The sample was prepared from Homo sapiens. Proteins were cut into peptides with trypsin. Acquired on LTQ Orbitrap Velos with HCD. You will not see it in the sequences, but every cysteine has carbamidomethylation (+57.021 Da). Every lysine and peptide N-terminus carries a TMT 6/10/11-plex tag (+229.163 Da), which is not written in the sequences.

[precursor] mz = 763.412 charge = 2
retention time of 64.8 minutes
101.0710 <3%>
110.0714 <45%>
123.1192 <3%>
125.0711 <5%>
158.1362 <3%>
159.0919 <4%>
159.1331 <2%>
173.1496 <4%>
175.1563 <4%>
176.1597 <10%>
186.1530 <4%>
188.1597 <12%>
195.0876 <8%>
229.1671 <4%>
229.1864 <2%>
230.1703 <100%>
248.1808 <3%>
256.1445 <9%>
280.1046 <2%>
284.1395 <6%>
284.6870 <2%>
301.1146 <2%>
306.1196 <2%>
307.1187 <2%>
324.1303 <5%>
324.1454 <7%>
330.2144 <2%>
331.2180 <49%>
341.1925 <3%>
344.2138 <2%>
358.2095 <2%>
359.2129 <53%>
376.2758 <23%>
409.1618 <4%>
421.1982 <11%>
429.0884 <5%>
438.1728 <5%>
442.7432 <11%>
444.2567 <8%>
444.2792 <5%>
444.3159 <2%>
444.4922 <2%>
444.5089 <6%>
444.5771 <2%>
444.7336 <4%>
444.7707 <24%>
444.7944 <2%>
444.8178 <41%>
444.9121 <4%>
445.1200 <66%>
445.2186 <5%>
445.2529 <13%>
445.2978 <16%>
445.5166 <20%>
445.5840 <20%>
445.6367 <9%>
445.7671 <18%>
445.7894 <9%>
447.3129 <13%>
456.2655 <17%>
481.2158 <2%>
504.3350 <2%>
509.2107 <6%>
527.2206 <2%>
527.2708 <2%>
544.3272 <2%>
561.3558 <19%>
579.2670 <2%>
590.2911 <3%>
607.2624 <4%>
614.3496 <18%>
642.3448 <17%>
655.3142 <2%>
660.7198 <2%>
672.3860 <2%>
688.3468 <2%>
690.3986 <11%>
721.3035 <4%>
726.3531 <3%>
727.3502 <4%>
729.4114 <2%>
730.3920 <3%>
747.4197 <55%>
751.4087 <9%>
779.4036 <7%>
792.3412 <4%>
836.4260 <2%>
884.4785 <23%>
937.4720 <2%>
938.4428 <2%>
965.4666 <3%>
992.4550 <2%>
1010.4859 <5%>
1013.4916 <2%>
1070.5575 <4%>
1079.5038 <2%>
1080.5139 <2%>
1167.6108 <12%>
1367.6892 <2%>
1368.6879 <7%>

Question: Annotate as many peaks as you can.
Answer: 230.17: intact tag, 747.42: y5, 359.21: b1, 331.22: a1, 110.07: immonium H, 376.28: y1, 884.48: y6, 561.36: y3, 614.35: a3, 456.27: b2, 642.34: b3, 447.31: y2, 1167.61: y8, 442.74: y6^2+, 690.40: y4, 421.20: PWH internal, 256.14: PW-28 internal, 751.41: a4, 195.09: HG internal, 324.15: WH internal, 779.40: b4, 284.14: PW internal, 438.17: HGEN internal, 324.13: HGE internal, 721.30: PWHGEN internal, 1070.56: y7, 607.26: PWHGE internal, 159.09: immonium W, 730.39: y5-17, 965.47: b6, 937.47: a6, 836.43: b5, 301.11: GEN internal, 672.39: y4-18, 544.33: y3-17, 1080.51: b7 isotope, 306.12: HGE-18 internal, 527.27: y7-17^2+, 729.41: y5-18, 1079.50: b7

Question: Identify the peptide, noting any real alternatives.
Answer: EPWHGENAK (near certain, 99%)

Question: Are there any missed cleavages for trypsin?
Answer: Zero missed sites.